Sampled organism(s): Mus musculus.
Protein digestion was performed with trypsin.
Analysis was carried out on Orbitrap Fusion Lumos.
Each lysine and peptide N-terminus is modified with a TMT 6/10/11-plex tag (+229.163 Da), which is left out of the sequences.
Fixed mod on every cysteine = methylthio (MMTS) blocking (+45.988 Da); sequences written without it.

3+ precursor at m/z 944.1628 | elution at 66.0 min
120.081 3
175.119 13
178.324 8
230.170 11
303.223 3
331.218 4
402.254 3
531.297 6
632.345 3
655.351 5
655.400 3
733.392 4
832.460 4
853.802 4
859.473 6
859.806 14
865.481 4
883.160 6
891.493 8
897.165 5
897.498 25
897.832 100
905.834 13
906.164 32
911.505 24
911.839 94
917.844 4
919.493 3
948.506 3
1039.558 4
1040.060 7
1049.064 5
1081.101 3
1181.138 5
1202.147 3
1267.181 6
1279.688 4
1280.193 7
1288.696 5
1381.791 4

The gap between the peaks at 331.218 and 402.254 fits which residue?
That is a gap of 71.036, so it matches alanine (A) (residue mass 71.037).

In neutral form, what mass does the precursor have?
Take the m/z, subtract 1.00728, multiply what remains by 3, and you get 2829.467 Da.

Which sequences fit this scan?
TAETTVSFSRPTFLQLS(+79.97)PGGLRR
Match probability: 98%
Runners-up: none

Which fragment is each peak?
120.081  F immonium
175.119  y1
230.170  whole tag
303.223  a1
331.218  b1
402.254  b2
531.297  b3
632.345  b4
655.351  b10^2
655.400  y6
733.392  b5
832.460  b6
891.493  a7
911.505  parent-H3PO4^3
919.493  b7
948.506  b15^2
1039.558  b17-H3PO4^2
1040.060  b17-H3PO4^2 13C
1279.688  b22-H3PO4^2
1280.193  b22-H3PO4^2 13C

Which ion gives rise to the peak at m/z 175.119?
The peak at m/z 175.119 is assigned to y1, which represents the last residue (R), charge 1+.

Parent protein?
Protein phosphatase 1J (Ppm1j, Q149T7), residues 59 to 81.

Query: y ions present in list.
y1 and y6.